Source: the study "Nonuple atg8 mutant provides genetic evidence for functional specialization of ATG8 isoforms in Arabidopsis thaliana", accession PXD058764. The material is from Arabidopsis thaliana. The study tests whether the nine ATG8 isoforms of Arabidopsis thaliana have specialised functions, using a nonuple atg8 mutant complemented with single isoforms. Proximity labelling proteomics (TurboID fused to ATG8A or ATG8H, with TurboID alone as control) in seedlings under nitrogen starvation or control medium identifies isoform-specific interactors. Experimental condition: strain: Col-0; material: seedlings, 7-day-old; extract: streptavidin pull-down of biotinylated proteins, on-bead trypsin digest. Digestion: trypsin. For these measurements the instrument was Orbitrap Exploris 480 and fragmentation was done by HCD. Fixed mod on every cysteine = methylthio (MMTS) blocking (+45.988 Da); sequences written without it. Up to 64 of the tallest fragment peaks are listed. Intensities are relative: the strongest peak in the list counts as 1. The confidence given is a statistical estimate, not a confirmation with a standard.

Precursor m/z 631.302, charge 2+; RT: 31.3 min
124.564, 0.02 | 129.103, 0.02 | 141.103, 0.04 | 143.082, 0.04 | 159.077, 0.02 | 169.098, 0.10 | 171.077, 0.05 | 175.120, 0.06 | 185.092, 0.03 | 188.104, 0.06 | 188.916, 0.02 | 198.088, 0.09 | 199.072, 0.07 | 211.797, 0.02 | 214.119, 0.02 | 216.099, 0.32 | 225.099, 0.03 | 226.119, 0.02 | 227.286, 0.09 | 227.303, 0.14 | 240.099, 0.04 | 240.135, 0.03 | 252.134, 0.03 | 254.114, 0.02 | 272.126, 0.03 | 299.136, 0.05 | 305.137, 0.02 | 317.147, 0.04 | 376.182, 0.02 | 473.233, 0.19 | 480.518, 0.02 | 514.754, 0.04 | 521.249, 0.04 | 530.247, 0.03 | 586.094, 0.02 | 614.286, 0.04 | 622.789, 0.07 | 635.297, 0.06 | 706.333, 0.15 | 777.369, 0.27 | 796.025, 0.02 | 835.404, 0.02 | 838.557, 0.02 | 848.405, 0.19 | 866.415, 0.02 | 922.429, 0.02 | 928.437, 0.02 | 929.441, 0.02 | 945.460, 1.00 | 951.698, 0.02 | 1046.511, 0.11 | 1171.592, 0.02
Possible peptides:
1) NTTPAAANNMTR (firm)
PTMs: none
Monoisotopic mass: 1260.5881 Da
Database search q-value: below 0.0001
Assignments: 141.103 = PA-CO internal, 143.082 = AA internal, 169.098 = PA internal, 175.120 = y1, 188.104 = a2, 198.088 = b2-H2O, 199.072 = b2-NH3, 214.119 = AAA internal, 216.099 = b2, 240.135 = PAA internal, 299.136 = b3-H2O, 317.147 = b3, 473.233 = y9++, 514.754 = y10-H2O++, 521.249 = y4, 622.789 = p-NH3++, 635.297 = y5, 706.333 = y6, 777.369 = y7, 848.405 = y8, 928.437 = y9-NH3, 929.441 = y9-NH3 isotope, 945.460 = y9, 1046.511 = y10